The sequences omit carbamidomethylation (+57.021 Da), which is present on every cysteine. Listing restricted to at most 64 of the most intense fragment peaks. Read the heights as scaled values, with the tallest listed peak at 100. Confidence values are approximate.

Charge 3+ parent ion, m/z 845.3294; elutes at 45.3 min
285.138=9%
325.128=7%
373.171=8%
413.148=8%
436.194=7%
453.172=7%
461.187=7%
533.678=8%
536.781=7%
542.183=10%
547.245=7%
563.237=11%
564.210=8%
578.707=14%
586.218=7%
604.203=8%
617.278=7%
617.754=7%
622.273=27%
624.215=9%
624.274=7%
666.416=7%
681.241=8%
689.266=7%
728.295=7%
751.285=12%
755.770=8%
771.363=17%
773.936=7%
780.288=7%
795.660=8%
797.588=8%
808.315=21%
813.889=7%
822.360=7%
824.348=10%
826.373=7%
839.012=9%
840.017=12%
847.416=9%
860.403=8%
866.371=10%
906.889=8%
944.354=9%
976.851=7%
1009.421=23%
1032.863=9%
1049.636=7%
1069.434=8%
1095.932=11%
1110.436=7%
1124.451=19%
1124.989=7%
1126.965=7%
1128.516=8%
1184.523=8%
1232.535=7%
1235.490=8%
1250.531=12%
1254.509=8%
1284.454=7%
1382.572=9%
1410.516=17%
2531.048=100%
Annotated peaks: 436.19 = y3+ +M(ox)NR | 622.27 = y4+ +W | 1009.42 = y8+ | 1124.45 = y9+ +D | 751.29 = b6+ | 1410.52 = b12+ | 1235.49 = y10-NH3+ | 617.75 = y10-H2O++
Assignment: DNDKYDGNCAEQDGSGWWM(ox)NR - 90%
Modifications: oxidation on M19; Explained intensity: 18%; Backbone bonds with an ion: 5 of 20; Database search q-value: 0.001; Protein: Fibrinogen gamma chain (fgg, A0A8D0CT84); Residues: 339-359

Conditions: Proteins were proteolysed with trypsin. Tandem mass spectra were obtained on timsTOF Pro.